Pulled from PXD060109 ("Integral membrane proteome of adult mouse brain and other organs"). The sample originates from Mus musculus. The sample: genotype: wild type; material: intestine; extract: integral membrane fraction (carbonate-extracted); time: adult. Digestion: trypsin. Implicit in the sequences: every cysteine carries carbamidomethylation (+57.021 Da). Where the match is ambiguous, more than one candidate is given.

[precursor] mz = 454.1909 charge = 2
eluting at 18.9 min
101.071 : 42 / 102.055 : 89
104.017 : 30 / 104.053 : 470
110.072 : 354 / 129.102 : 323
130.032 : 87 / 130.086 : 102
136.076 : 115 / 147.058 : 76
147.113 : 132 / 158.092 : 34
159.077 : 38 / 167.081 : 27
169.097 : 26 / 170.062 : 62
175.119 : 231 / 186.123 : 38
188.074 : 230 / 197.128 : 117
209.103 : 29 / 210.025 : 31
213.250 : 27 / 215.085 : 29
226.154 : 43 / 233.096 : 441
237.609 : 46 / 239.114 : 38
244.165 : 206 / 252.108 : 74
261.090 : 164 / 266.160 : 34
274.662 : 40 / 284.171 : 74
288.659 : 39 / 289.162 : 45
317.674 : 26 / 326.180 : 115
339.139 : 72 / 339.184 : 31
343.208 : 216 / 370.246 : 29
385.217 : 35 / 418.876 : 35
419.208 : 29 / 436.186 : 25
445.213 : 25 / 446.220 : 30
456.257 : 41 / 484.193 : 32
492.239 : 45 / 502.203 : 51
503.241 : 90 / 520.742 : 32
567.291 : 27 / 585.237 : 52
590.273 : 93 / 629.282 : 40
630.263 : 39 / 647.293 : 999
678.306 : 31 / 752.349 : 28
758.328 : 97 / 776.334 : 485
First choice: MEGSCPAR
Certainty: high
Mods: only the fixed ones
Formula: C34H58N12O13S2
Precursor mass error: -1.7 ppm
Explained intensity: 53%
Bonds covered: 6 of 7
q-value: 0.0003
Protein: Transferrin receptor protein 1 (Tfrc, Q62351)
Species: Mus musculus
Fragment annotation: 102.055 (Imm-E), 104.053 (Imm-M), 158.092 (y_1-NH3), 169.097 (PA internal), 175.119 (y_1), 233.096 (a_2), 261.090 (b_2), 326.180 (y_3-NH3), 343.208 (y_3), 503.241 (y_4), 590.273 (y_5), 629.282 (y_6-H2O), 630.263 (y_6-NH3), 647.293 (y_6), 758.328 (y_7-H2O), 776.334 (y_7)